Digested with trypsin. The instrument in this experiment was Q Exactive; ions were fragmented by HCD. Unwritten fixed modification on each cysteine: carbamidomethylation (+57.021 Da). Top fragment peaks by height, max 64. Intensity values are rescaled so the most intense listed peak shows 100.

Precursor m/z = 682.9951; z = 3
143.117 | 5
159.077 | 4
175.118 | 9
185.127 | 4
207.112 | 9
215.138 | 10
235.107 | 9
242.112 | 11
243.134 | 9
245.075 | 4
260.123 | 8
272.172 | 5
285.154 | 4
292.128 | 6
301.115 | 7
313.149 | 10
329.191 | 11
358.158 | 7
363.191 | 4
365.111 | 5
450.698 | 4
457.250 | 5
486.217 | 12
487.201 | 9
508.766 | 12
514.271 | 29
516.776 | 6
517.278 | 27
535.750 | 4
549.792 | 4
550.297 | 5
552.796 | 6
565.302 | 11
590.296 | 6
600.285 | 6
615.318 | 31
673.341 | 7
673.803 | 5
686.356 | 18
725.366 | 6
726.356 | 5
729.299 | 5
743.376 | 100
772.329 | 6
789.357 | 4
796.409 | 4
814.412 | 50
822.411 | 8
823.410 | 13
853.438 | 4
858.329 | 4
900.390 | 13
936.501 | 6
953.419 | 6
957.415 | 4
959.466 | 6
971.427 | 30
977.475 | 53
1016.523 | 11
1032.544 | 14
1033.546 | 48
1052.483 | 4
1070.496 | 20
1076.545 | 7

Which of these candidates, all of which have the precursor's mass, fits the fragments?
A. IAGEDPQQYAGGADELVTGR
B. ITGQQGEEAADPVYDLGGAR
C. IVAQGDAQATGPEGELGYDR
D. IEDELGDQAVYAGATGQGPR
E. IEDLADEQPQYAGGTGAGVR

Answer: D

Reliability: 0.99
Annotated peaks:
* 159.077 = int(TG)
* 175.118 = y1
* 207.112 = int(YA-CO)
* 215.138 = a2
* 235.107 = int(YA)
* 243.134 = b2
* 245.075 = int(ED)
* 272.172 = y2
* 292.128 = int(YAG)
* 301.115 = int(GDQ)
* 329.191 = y3
* 358.158 = b3
* 363.191 = y8-H2O 2+
* 457.250 = y4
* 487.201 = b4
* 514.271 = y5
* 600.285 = b5
* 615.318 = y6
* 686.356 = y7
* 725.366 = y8-H2O
* 726.356 = y8-NH3
* 743.376 = y8
* 772.329 = b7
* 796.409 = y9-H2O
* 814.412 = y9
* 900.390 = b8
* 953.419 = b9-H2O
* 959.466 = y10-H2O
* 971.427 = b9
* 977.475 = y10
* 1052.483 = b10-H2O
* 1070.496 = b10
* 1076.545 = y11